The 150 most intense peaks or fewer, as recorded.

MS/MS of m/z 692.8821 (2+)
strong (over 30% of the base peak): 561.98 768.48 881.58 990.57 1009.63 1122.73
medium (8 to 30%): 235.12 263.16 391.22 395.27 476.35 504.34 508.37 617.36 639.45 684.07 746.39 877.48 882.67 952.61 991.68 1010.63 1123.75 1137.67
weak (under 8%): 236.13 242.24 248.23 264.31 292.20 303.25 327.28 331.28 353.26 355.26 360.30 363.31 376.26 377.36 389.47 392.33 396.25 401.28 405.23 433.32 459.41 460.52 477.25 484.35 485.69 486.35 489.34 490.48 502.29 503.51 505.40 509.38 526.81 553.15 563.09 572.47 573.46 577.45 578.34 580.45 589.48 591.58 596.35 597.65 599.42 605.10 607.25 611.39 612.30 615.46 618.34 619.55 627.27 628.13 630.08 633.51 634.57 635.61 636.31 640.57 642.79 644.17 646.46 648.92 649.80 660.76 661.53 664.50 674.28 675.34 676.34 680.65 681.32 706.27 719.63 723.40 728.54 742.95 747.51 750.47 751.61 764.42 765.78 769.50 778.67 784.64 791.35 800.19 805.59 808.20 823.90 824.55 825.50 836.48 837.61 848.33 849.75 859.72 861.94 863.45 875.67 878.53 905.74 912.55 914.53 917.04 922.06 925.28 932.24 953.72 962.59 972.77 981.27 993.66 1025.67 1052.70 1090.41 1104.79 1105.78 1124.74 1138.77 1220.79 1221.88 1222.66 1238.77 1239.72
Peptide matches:
1. YVIGALEMLFTK - very high
Modifications: none
Calculated monoisotopic mass: 1383.7472 Da
Intensity explained: 84%
Cleavages seen: 11 of 11
Source protein: Acetyl-CoA carboxylase, carboxyltransferase component (SAMN02745229_02303, A0A1M5ZIK5)
Residues: 450-461
Neutral mass: 1383.750 Da
Stretches of unproven order: none
Annotation: 235.12 = a2, 248.23 = y2, 263.16 = b2, 376.26 = b3, 395.27 = y3, 396.25 = y3 iso1, 405.23 = a4, 433.32 = b4, 476.35 = a5, 504.34 = b5, 508.37 = y4, 509.38 = y4 iso1, 561.98 = y10²⁺, 589.48 = a6, 611.39 = y11²⁺, 617.36 = b6, 618.34 = b6 iso1, 639.45 = y5, 640.57 = y5 iso1, 684.07 = precursor-H2O²⁺, 728.54 = b7-H2O, 746.39 = b7, 747.51 = b7 iso1, 750.47 = y6-H2O, 751.61 = y6-H2O iso1, 768.48 = y6, 769.50 = y6 iso1, 863.45 = y7-H2O, 877.48 = b8, 878.53 = b8 iso1, 881.58 = y7, 882.67 = y7 iso1, 952.61 = y8, 953.72 = y8 iso1, 990.57 = b9, 991.68 = b9 iso1, 1009.63 = y9, 1010.63 = y9 iso1, 1122.73 = y10, 1123.75 = y10 iso1, 1137.67 = b10, 1138.77 = b10 iso1, 1220.79 = b11-H2O, 1238.77 = b11, 1239.72 = b11 iso1

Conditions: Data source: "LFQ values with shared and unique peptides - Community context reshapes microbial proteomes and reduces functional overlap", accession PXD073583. Conditions of this sample: medium: YCFA medium. Digestion: trypsin. Fragmented by CID. Low-resolution MS/MS; allow 0.5 m/z on fragment masses.